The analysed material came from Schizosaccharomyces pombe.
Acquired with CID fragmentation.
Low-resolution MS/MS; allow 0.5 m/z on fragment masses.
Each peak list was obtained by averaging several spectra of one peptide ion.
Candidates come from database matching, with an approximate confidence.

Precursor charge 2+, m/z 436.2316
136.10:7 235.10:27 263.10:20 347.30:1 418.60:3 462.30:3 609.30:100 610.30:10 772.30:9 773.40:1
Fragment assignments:
imm Y 136.10
a(2) 235.10
b(2) 263.10
y(3) 347.30
y(4) 462.30
y(5) 609.30
y(5)+i 610.30
y(6) 772.30
y(6)+i 773.40
Candidate: VYFDSLK [99%]
Formula: C42H62N8O12; Calculated monoisotopic mass: 870.4487 Da; Cleavages seen: 4 of 6; Source protein: Peroxisomal biogenesis factor 11 (pex11, Q10333); Organism: Schizosaccharomyces pombe; Residues whose order the peaks leave open: S5-K7